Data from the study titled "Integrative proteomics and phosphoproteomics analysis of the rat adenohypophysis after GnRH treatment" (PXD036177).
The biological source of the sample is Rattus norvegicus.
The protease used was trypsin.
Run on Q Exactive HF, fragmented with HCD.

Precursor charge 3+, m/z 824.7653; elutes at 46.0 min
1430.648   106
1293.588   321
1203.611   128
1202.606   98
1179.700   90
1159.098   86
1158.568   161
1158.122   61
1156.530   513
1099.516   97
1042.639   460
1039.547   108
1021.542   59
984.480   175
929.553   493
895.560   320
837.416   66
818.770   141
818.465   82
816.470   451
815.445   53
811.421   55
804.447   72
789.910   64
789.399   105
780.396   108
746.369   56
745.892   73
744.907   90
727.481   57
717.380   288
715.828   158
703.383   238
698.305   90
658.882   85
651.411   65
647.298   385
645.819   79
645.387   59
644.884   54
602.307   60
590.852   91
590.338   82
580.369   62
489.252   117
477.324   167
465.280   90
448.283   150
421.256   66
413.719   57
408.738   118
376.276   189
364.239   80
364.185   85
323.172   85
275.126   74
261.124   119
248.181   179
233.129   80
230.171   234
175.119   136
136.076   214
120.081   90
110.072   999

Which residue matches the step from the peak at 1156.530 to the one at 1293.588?
The peaks are 137.058 apart, matching histidine (H) with residue mass 137.059.

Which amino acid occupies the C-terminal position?
It is arginine (R).

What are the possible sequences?
[TMT6plex]-SGDTLLLLHHGDFSAEEVFR
Conf.: very high

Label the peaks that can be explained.
175.12,y1
421.26,y3
837.42,y7
984.48,y8
1099.52,y9
1156.53,y10
1293.59,y11
647.30,y11++
1430.65,y12
715.83,y12++
489.25,b3
703.38,b5
816.47,b6
929.55,b7
1042.64,b8
1179.70,b9
658.88,b10++
744.91,b12++
275.13,HH internal
110.07,immonium H
120.08,immonium F
230.17,intact tag

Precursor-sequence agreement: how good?
m/z calculated: 824.7622. Resulting error: +3.8 ppm.